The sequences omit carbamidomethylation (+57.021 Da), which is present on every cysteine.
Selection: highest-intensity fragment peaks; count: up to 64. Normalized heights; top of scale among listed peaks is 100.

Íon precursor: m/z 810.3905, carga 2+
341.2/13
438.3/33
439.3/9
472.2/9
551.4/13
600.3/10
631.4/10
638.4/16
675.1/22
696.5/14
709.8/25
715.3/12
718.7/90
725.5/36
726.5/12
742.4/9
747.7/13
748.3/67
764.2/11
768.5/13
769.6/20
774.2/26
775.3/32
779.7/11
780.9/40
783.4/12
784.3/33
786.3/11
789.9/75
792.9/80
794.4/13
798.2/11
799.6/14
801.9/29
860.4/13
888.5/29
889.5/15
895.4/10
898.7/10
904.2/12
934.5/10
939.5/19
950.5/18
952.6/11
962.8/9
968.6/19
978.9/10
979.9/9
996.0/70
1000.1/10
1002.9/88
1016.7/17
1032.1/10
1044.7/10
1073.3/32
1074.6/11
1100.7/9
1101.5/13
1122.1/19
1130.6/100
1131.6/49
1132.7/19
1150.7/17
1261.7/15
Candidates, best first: no reliable match

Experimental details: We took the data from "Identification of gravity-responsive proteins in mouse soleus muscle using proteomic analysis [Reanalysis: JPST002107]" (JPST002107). The sample material stems from Mus musculus. Sample details: strain: C57BL/6J; material: soleus muscle; treatment: hypergravity. The proteins underwent trypsin digestion. Run on LTQ Orbitrap Elite. Fragment masses are of low resolution, good to about 0.5 m/z.